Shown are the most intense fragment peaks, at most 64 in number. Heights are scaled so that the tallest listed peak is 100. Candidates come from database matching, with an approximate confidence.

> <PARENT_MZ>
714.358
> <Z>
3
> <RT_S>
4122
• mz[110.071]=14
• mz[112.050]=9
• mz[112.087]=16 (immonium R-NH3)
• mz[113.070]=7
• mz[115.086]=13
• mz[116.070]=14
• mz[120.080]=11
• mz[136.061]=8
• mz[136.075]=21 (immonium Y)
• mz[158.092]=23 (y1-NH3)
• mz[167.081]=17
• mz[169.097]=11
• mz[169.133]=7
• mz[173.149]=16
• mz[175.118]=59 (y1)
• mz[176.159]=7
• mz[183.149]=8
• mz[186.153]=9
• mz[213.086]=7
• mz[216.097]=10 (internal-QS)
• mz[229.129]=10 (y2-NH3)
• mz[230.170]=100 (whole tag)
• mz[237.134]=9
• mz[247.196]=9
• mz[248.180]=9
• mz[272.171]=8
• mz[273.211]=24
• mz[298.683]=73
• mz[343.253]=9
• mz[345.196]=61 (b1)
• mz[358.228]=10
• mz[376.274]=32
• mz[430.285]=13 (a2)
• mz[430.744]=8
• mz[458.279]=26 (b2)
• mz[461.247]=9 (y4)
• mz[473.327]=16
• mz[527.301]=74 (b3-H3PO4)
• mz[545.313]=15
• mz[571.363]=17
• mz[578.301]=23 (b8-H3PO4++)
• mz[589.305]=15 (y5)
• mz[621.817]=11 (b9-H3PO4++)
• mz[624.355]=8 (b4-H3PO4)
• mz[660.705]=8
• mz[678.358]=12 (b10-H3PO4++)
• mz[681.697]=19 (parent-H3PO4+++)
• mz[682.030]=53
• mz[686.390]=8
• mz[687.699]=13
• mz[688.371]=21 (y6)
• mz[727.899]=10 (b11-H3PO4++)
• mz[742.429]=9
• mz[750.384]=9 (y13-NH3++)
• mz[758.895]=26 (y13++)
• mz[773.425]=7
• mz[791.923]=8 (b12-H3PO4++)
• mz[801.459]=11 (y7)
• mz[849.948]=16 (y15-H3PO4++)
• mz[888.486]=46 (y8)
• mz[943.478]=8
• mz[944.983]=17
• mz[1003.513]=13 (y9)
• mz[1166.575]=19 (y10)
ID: (tmt)-DLS(ph)PPRYDSLVQSQAR
Match probability: 99%
Competing matches: n/a
Calculated monoisotopic mass: 2140.0517 Da; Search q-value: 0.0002; Protein: CDK5 regulatory subunit-associated protein 2 (CDK5RAP2, Q96SN8); Position in protein: 1236-1251; Species: Homo sapiens; Residues the ladder does not order: P4-R6, S13-A15

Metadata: The sample under study is from Homo sapiens. The proteins had been digested by trypsin. Instrument | Q Exactive.